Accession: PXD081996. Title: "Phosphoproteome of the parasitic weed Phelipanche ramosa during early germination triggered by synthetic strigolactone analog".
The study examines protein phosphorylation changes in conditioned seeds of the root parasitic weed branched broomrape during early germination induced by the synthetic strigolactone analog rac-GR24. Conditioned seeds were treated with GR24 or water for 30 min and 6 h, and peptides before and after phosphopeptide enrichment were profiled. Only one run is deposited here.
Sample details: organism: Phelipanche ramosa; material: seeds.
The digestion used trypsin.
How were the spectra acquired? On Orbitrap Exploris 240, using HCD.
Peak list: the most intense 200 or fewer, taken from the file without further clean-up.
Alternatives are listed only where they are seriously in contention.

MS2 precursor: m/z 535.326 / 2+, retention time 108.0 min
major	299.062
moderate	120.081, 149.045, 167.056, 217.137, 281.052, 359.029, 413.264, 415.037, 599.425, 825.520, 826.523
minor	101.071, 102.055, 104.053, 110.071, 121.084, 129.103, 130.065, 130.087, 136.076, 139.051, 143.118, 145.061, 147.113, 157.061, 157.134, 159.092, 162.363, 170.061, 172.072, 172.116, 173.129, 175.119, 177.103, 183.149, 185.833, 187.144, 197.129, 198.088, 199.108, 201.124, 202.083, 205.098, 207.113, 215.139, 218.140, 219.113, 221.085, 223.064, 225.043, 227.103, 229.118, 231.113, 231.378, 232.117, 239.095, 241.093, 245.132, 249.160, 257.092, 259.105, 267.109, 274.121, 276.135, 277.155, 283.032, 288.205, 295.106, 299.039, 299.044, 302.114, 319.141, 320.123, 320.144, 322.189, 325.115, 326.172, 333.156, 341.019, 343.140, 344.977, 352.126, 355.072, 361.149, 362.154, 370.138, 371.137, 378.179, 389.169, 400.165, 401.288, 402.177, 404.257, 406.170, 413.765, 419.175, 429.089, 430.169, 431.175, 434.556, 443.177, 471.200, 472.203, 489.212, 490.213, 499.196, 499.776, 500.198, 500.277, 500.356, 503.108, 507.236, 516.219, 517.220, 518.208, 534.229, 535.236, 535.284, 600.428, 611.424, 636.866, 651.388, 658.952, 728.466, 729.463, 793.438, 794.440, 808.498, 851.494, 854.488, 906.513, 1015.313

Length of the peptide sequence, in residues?
Residue count: 9.

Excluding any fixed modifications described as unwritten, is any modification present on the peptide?
No modifications to list.

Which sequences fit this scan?
MLPEVVLLR - very high

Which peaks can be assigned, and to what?
mz,ion
175.119,y1
288.205,y2
401.288,y3
500.356,y4
599.425,y5
728.466,y6
825.520,y7
413.264,y7^2
245.132,b2
808.498,y7-NH3
404.257,y7-H2O^2
217.137,a2
326.172,int PEV
102.055,immonium E
104.053,immonium M
218.140,a2 M+1
413.765,y7^2 M+1
600.428,y5 M+1
729.463,y6 M+1
826.523,y7 M+1